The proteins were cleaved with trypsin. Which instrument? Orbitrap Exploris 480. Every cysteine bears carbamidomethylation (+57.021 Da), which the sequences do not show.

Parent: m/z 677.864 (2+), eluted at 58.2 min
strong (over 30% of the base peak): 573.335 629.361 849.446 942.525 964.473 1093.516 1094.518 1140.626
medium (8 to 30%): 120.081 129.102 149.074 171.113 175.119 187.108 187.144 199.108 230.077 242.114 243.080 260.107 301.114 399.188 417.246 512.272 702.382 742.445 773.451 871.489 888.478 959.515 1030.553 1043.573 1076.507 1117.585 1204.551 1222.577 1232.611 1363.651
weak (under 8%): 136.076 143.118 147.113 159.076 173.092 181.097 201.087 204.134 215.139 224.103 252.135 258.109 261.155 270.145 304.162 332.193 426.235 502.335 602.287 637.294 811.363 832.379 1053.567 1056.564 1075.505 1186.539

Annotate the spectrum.
mz,ion
129.102,y1-18
147.113,y1
187.108,a2
204.134,y2
252.135,int PTA-18
270.145,int PTA
332.193,y3
399.188,int PTAE
426.235,int PSLQ
512.272,int PTAEI
629.361,y6
742.445,y7
871.489,y8
942.525,y9
1043.573,y10
1140.626,y11

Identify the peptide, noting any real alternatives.
1) DVPTAEIPSLQGK: 99%
Probably mixed in: MQEDFEGVLER/2 at m/z 676.81, with y1 175.119, b2 260.107, y2 304.162, y3 417.246, y5 573.335, y6 702.382, y7 849.446, y8 964.473, y9 1093.516